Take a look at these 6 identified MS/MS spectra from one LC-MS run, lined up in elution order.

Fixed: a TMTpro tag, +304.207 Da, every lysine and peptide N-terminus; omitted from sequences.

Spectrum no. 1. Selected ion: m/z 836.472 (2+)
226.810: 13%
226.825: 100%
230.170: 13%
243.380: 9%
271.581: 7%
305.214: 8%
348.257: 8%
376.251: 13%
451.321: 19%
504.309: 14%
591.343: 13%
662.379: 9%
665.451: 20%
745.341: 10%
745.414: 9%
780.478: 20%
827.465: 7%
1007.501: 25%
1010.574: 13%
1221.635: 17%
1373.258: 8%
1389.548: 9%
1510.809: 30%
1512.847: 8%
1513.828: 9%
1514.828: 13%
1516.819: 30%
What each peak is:
305.214 intact tag
348.257 a1
376.251 b1
451.321 y1
504.309 b3
591.343 b4
662.379 b5
665.451 y3
745.414 b6-H2O
780.478 y4
827.465 parent-H2O++
1007.501 b8
1010.574 y6
1221.635 b10
Peptide: AGASATEDTLK (prob. 0.99)

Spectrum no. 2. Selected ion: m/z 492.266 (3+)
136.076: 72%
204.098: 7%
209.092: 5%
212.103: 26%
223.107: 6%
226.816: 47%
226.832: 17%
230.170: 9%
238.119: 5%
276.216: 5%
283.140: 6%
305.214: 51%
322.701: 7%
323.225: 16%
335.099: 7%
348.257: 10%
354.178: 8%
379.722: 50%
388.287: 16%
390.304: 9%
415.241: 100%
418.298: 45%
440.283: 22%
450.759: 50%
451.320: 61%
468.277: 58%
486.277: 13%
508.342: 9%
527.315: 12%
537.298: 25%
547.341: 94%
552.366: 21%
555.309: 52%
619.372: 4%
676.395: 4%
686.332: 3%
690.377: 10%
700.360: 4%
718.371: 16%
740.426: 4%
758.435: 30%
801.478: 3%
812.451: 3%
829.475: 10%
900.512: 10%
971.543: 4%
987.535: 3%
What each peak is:
204.098 y2
283.140 PNA internal
305.214 intact tag
354.178 PNAA internal
390.304 a1
418.298 b1
547.341 b2
740.426 b4-H2O
758.435 b4
801.478 a5
812.451 b5-NH3
829.475 b5
900.512 b6
971.543 b7
Peptide: IEPNAAAAATGAN (prob. 0.99)

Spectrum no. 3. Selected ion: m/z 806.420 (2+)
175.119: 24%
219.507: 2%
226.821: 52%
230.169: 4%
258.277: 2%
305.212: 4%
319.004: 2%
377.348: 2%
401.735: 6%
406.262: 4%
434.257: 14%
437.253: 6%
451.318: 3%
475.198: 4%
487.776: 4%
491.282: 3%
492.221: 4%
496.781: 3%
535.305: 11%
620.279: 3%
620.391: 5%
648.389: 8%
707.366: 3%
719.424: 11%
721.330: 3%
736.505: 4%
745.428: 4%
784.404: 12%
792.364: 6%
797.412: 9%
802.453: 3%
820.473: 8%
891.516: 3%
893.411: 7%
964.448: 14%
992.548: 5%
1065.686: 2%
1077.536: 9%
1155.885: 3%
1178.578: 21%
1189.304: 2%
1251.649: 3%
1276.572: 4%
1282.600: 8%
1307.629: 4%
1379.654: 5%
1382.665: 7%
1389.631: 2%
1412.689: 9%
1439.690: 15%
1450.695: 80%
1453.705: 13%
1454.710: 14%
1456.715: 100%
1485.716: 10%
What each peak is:
175.119 y1
305.212 intact tag
406.262 a1
434.257 b1
475.198 y4-NH3
492.221 y4
535.305 b2
620.279 y5
620.391 a3
648.389 b3
719.424 b4
721.330 y6
792.364 y7
797.412 parent-H2O++
802.453 b5-H2O
820.473 b5
891.516 b6
893.411 y8
964.448 y9
992.548 b7
1077.536 y10
1178.578 y11
1251.649 b9
Peptide: ETIATATQMADR (prob. 0.99)

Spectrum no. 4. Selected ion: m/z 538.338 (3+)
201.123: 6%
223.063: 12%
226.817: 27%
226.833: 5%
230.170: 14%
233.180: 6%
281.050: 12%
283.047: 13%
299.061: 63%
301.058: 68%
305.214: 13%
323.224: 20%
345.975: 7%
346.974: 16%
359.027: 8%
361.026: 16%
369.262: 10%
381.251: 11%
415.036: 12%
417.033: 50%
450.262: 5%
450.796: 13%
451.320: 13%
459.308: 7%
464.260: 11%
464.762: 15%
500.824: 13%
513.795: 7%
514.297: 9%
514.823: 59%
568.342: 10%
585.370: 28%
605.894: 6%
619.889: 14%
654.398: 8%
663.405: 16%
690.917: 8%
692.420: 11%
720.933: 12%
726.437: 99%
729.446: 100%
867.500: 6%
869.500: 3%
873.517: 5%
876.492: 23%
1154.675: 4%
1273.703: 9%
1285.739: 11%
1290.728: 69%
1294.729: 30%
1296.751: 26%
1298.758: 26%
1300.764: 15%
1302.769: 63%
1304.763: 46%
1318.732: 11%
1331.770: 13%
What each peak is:
305.214 intact tag
369.262 b1++
450.796 b2++
514.823 b3++
568.342 y5-NH3
585.370 y5
619.889 b5++
654.398 b6-H2O++
663.405 b6++
876.492 y7
Peptide: KYQPLSLR (prob. 0.90)

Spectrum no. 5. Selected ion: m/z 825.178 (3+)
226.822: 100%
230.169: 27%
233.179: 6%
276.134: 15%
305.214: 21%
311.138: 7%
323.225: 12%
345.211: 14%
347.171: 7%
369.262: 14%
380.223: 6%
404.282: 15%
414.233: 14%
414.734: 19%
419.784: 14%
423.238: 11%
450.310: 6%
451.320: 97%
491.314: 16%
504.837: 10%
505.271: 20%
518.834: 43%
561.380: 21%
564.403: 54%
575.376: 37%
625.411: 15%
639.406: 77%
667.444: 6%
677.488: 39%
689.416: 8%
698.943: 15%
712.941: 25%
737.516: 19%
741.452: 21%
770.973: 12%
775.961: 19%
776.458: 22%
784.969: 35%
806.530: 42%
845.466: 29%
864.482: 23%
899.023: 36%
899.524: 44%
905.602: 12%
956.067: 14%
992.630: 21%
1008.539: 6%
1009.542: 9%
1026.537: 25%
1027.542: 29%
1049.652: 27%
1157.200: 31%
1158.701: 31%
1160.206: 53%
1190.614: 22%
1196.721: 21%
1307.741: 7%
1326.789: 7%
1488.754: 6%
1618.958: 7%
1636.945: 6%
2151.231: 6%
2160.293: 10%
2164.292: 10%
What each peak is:
276.134 QF internal
305.214 intact tag
369.262 b1++
419.784 b2++
451.320 y1
518.834 b4++
564.403 y2
575.376 b5++
639.406 b6++
677.488 y3
712.941 b7++
737.516 b1
741.452 b8++
775.961 b9-H2O++
776.458 b9-NH3++
784.969 b9++
806.530 y4
899.023 b11++
899.524 b11++ isotope
905.602 y5
992.630 y6
1049.652 y7
1196.721 y8
1307.741 y9-NH3
Peptide: KTPTLQFGSVELLK (prob. 0.99)

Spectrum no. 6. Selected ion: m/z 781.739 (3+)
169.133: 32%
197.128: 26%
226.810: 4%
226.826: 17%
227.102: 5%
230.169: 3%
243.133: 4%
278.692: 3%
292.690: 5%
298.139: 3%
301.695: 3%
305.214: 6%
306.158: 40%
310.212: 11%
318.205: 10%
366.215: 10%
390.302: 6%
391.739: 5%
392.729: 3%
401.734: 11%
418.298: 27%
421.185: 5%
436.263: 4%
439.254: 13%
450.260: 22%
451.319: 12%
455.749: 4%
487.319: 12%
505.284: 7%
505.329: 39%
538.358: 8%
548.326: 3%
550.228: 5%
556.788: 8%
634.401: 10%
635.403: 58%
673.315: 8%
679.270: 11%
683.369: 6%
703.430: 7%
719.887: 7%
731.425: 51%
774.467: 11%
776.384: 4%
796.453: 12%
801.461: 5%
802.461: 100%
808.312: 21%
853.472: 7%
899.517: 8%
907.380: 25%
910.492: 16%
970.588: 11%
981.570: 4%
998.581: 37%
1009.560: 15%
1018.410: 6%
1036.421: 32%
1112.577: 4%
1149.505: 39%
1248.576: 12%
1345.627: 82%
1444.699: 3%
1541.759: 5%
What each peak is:
169.133 PV-CO internal
197.128 PV internal
227.102 PE internal
243.133 LE internal
298.139 PEA internal
305.214 intact tag
306.158 y2
310.212 PVL internal
390.302 a1
418.298 b1
421.185 y3
439.254 PVLE internal
487.319 b2-H2O
505.329 b2
550.228 y4
673.315 y11++
679.270 y5
703.430 a4
731.425 b4
774.467 a5
802.461 b5
808.312 y6
899.517 b6
907.380 y7
970.588 a7
998.581 b7
1018.410 y8-H2O
1036.421 y8
1149.505 y9
1248.576 y10
1345.627 y11
1444.699 y12
1541.759 y13
Peptide: ISPEAPVPVLEVEEEDMR (prob. 0.99)

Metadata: Organism of origin: Bdellovibrio bacteriovorus HD100. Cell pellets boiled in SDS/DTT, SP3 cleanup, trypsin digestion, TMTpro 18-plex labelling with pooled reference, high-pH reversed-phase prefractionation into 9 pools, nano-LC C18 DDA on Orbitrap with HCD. Experimental condition: strain: HD100 and K-12 MG1655; material: cell pellet; genotype: wild type; medium: Ca/HEPES buffer. Cleavage enzyme: trypsin. The instrument was Orbitrap Fusion Lumos.